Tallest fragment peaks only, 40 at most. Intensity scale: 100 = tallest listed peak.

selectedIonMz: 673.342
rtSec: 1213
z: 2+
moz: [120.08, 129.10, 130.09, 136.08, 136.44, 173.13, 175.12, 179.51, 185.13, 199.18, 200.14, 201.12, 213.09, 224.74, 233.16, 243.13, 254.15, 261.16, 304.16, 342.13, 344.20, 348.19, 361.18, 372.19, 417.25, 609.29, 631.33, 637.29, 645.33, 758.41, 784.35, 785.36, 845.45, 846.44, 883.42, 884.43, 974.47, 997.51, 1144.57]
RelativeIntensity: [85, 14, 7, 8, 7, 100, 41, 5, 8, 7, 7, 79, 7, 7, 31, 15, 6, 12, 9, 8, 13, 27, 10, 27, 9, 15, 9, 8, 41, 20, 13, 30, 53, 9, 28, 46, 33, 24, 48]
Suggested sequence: [Gln->pyro-Glu]-QFIESLNNLER (confidence 99%)
Modified residues: cyclisation to pyroglutamate on the N-terminus
Calculated mass: 1344.6674 Da
Intensity explained: 36%
Backbone bonds with an ion: 7 of 10
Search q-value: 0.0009
Protein: Intron-binding protein aquarius (aqr, Q555Z2)
Protein's organism: Dictyostelium discoideum
Observed mass: 1344.669 Da
Identified fragments:
| m/z | ion |
|---|---|
| 175.12 | y_1 |
| 304.16 | y_2 |
| 417.25 | y_3 |
| 645.33 | y_5 |
| 758.41 | y_6 |
| 845.45 | y_7 |
| 974.47 | y_8 |
| 372.19 | b_3 |
| 344.20 | a_3 |
| 120.08 | imm(F) |

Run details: Organisms in this study: Dictyostelium discoideum and Salmonella enterica subsp. enterica serovar Typhimurium str. 14028S. The sample: fraction: gel slice 2. Proteins were proteolysed with trypsin. Spectra were acquired by HCD fragmentation; the instrument was Q Exactive.